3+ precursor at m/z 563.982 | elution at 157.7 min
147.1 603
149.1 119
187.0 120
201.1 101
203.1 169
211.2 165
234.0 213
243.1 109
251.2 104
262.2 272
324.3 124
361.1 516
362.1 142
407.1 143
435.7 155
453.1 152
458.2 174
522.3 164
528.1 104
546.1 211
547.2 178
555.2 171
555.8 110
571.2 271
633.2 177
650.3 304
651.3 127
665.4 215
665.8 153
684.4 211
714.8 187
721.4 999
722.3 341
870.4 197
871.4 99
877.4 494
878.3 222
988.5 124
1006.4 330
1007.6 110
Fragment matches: 147.1 -> y1, 522.3 -> y4, 650.3 -> y5, 721.4 -> y6, 877.4 -> y8, 1006.4 -> y9, 665.4 -> y12^2+, 714.8 -> y13^2+, 262.2 -> b2, 361.1 -> b3, 458.2 -> b4, 571.2 -> b5, 684.4 -> b6, 870.4 -> b8, 435.7 -> b8^2+, 988.5 -> y9-H2O, 234.0 -> a2, 407.1 -> y3 or b7^2+, 633.2 -> y5-NH3 or b12-H2O^2+, 362.1 -> b3 M+1, 651.3 -> y5 M+1, 722.3 -> y6 M+1, 871.4 -> b8 M+1, 878.3 -> y8 M+1, 1007.6 -> y9 M+1
Rank 1: NFVPLLEGVAQDFIK [probable, 90%]
Explained intensity: 76%
Backbone bonds with an ion: 11 of 14
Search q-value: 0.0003
Taxon: Mus musculus
Order not fixed by the main ion series: N1-F2, D12-I14

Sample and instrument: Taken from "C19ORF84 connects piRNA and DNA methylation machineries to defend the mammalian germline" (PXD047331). This one is from Mus musculus. The peptides result from digestion with trypsin. Run on Orbitrap Fusion Lumos, fragmented with HCD. Fragment m/z values are accurate only to about 0.5.